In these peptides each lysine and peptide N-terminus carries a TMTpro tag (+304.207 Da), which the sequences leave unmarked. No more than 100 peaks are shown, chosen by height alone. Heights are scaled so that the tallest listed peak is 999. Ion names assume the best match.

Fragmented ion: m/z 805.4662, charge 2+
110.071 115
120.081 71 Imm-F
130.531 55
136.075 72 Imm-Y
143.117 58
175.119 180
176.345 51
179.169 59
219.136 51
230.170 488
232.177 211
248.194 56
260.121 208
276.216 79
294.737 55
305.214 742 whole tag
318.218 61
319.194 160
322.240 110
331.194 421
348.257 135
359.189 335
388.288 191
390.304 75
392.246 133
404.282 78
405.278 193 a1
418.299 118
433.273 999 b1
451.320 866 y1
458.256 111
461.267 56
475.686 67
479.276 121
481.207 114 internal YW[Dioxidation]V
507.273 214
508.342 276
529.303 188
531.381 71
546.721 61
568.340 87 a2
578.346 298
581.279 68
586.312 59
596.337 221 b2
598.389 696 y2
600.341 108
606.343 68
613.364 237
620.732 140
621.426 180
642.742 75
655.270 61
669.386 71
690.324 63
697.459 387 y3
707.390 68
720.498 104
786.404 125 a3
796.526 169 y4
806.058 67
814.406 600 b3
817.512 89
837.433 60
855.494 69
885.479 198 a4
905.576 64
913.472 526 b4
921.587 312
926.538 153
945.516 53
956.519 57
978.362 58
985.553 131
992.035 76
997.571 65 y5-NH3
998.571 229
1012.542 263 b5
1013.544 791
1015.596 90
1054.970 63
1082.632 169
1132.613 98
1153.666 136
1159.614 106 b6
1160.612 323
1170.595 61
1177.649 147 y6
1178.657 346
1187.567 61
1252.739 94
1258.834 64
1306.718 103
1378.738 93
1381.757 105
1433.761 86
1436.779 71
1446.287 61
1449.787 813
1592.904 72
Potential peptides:
#1 QYW[Dioxidation]VVFK - 0.90
Elemental formula: C66[13C]14H118N12[15N]4O18
Calculated monoisotopic mass: 1608.9161 Da
Mass error: +1.1 ppm
Explained intensity: 37%
Order not shown by the fragments: none

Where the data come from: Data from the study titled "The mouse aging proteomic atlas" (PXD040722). Species: Mus musculus. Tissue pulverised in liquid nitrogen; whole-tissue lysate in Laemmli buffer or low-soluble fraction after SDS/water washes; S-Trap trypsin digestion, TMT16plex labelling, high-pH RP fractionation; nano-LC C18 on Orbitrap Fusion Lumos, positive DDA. Conditions of this sample: strain: C57BL/6J; genotype: wild type; mixed in run: ages 6, 15, 24 and 30 months. Proteolytic enzyme: trypsin. The instrument was Orbitrap Fusion Lumos.